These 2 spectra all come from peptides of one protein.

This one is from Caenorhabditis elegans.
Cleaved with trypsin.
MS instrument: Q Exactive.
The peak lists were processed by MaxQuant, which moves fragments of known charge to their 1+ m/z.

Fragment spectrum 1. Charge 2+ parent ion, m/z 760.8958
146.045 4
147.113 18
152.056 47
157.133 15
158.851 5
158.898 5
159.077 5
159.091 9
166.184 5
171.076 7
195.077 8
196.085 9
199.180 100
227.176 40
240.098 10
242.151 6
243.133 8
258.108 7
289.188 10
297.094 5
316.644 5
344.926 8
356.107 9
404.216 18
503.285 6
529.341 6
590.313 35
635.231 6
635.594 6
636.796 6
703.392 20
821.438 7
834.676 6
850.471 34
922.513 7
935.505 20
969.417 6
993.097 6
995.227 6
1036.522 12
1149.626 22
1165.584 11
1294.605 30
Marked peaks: 147.113 y1, 199.180 a2, 227.176 b2, 243.133 int. IE, 258.108 int. DAA, 289.188 y3, 404.216 y4, 503.285 y5, 590.313 y6, 703.392 y7, 850.471 y8, 1036.522 y10, 1165.584 y11, 1294.605 y12
Best hit: LIEEDAFLSVDAAK (prob. 99%)

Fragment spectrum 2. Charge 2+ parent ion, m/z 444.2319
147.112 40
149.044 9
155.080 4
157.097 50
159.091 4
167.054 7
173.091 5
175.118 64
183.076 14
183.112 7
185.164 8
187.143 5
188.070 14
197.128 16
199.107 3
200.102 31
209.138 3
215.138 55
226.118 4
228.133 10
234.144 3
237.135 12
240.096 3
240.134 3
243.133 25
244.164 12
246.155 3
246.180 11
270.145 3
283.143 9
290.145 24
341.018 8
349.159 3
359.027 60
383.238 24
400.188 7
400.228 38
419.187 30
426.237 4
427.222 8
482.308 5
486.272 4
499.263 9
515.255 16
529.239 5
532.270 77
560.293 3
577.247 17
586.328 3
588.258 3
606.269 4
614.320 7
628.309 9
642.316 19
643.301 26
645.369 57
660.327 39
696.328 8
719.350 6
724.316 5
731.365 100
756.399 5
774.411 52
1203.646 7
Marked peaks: 157.097 b2, 175.118 y1, 200.102 int. AQ, 215.138 int. IE-CO, 228.133 b3, 243.133 int. IE, 290.145 y2, 419.187 y3, 532.270 y4, 642.316 y5-H2O, 643.301 y5-NH3, 660.327 y5, 731.365 y6
Best hit: GVAQIEDR (prob. 99%)

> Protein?
BUD13 homolog (bud-13, P30640).

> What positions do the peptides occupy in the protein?
LIEEDAFLSVDAAK (38-51), GVAQIEDR (338-345).

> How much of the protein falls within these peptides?
22 of the 458 residues, or 5%.